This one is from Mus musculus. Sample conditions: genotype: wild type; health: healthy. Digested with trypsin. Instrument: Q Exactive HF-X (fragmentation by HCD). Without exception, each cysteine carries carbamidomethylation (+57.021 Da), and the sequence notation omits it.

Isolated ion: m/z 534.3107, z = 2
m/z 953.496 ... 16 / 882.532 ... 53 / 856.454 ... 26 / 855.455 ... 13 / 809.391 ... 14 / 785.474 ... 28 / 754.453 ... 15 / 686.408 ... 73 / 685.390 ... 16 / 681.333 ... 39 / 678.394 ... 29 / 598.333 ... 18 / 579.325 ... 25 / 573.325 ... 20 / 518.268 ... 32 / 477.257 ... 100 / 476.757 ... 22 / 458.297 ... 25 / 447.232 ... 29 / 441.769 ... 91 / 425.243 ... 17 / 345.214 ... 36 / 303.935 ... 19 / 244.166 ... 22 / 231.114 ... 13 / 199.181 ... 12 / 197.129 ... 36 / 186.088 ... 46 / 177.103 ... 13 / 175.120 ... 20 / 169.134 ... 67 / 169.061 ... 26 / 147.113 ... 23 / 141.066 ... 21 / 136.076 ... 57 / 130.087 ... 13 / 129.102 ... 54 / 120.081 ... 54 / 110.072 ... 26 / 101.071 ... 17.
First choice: ANPVLDLPTK
P(correct): 99%
Alternative assignments: none
Modified residues: none | Elemental formula: C48H82N12O15 | Theoretical neutral mass: 1066.6023 Da | Error: +4.3 ppm | Explained intensity: 40% | Backbone bonds with an ion: 7 of 9 | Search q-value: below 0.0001 | From protein: Cadherin-related family member 2 (Cdhr2, E9Q7P9) | Residues: 1217-1226 | Species: Mus musculus | Measured neutral mass: 1066.607 Da
Peak labels: 129.102 y1-H2O; 130.087 y1-NH3; 147.113 y1; 169.061 b2-NH3; 186.088 b2; 345.214 y3; 425.243 internal PVLD; 441.769 y8(2+); 458.297 y4; 573.325 y5; 686.408 y6; 785.474 y7; 882.532 y8
Likely interfering peptide: TLHNLVIQYASQGR, 3+, precursor 533.96. Ions: 175.120 y1; 447.232 y4; 518.268 y5; 579.325 b5; 678.394 b6; 681.333 y6; 809.391 y7